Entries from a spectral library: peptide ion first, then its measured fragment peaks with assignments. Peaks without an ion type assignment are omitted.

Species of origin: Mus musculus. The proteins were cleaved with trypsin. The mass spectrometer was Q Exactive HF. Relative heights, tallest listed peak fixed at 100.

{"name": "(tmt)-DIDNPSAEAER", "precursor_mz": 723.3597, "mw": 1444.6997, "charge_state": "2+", "moz": [102.056,112.087,158.093,173.092,175.119,201.087,230.171,345.197,358.172,375.199,385.172,430.287,458.282,573.309,659.354,662.311,670.325,687.352,742.339,759.364,853.428,856.383,871.440,873.408,942.475,988.435,1071.518,1101.519], "height": [11,15,22,10,98,19,70,88,11,38,16,19,16,100,11,10,10,85,11,42,10,18,16,95,9,15,15,33], "label": ["Imm-E","Imm-R-NH3","y1-NH3+","int AE-CO","y1+","int AE","cleaved tag","b1+","y3-NH3+","y3+","int PSAE","a2+","b2+","b3+","a4+","y6+","b4-NH3+","b4+","y7-NH3+","y7+","b6-H2O+","y8-NH3+","b6+","y8+","b7+","y9+","b8+","y10+"]}
Est. probability: 0.99

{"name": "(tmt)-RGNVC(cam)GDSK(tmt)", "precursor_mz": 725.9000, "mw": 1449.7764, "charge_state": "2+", "moz": [230.170,376.276,386.272,463.308,540.310,635.358,639.379,716.888,717.384,795.389,799.411,971.458,988.485,1065.522], "height": [91,19,21,100,20,14,13,12,87,14,9,47,97,21], "label": ["cleaved tag","y1+","b1+","y2+","b3-NH3+","y4+","b4-NH3+","prec-H2O++","prec-NH3++","y5+","b5-NH3+","b7-NH3+","b7+","y8+"]}
Est. probability: 0.99